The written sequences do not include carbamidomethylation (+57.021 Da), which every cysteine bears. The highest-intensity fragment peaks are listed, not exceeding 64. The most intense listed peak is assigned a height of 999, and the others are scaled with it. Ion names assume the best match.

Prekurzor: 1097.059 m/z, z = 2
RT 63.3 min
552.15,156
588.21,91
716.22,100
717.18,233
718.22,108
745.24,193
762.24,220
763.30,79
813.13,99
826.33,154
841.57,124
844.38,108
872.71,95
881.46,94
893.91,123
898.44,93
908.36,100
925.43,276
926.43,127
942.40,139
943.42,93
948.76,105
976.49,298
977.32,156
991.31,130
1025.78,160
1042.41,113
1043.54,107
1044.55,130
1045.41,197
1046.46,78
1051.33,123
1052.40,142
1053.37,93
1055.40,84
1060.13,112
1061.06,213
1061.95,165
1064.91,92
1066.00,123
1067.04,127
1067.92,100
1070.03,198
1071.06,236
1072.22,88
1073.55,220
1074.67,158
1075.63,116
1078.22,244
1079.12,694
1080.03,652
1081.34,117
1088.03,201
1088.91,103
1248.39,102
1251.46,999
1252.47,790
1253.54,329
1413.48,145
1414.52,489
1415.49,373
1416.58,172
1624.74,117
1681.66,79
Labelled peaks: 588.21 -> y5 | 716.22 -> y6 | 844.38 -> y7 | 991.31 -> y8 | 1251.46 -> y10 | 1414.52 -> y11 | 1624.74 -> y13 | 813.13 -> y13^2 | 1681.66 -> y14 | 841.57 -> y14^2 | 898.44 -> y15^2 | 976.49 -> y17^2 | 942.40 -> b9 | 826.33 -> y7-18 | 552.15 -> b6-17 | 925.43 -> b9-17 | 1088.03 -> precursor-18^2 | 926.43 -> b9-17 13C | 943.42 -> b9 13C | 1252.47 -> y10 13C | 1415.49 -> y11 13C
Best match: QIGVNGPIYPYFQQGQLDR (99%)
Mods: none | Elemental formula: C100H149N27O29 | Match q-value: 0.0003 | Measured neutral mass: 2192.103 Da | Residues whose order the peaks leave open: Q1-I2, G3-V4, P7-I8, P10-Y11, G15-R19

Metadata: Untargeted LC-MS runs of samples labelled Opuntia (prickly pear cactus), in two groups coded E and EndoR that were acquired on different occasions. The proteins underwent trypsin digestion. The fragmentation method was CID. MS2 resolution: low (0.5 m/z tolerance).